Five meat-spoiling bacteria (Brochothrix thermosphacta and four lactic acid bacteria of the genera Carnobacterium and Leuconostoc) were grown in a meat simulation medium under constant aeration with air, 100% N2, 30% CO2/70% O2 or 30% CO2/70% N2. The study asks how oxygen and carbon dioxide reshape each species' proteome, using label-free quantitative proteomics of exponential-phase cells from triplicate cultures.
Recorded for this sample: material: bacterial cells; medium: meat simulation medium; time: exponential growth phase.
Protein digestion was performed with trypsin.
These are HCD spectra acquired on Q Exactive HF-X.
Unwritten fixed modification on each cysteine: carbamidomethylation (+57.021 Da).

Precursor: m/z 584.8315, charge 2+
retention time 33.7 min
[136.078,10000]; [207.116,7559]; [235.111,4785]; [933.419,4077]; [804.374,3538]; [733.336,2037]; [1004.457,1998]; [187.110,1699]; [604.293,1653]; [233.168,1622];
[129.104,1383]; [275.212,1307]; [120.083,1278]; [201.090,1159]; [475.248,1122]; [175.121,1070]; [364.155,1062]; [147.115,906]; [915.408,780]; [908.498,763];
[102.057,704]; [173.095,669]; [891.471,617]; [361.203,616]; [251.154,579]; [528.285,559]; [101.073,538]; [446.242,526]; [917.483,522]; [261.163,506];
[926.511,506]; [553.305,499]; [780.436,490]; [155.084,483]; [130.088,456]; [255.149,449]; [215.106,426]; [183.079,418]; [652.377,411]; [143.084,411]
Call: LFQQVYDKK, 0.99
Molecular formula: C55H85N13O15 | Calculated mass: 1167.6288 Da | Precursor error: +16.8 ppm | Intensity explained: 36% | Observed mass: 1167.648 Da | Order not fixed by the main ion series: Y6-D7
Peak assignments:
[136.078,10000] "Y immonium"; [207.116,7559] "none"; [235.111,4785] "none"; [933.419,4077] "none"; [804.374,3538] "none"; [733.336,2037] "none"; [1004.457,1998] "none"; [187.110,1699] "none"; [604.293,1653] "none"; [233.168,1622] "a2";
[129.104,1383] "y1-H2O"; [275.212,1307] "y2"; [120.083,1278] "F immonium"; [201.090,1159] "none"; [475.248,1122] "none"; [175.121,1070] "none"; [364.155,1062] "none"; [147.115,906] "y1"; [915.408,780] "none"; [908.498,763] "y7";
[102.057,704] "none"; [173.095,669] "none"; [891.471,617] "y7-NH3"; [361.203,616] "none"; [251.154,579] "none"; [528.285,559] "y8 2+"; [101.073,538] "Q immonium"; [446.242,526] "y7-NH3 2+"; [917.483,522] "none"; [261.163,506] "b2";
[926.511,506] "none"; [553.305,499] "y4"; [780.436,490] "y6"; [155.084,483] "none"; [130.088,456] "y1-NH3"; [255.149,449] "none"; [215.106,426] "none"; [183.079,418] "none"; [652.377,411] "y5"; [143.084,411] "none"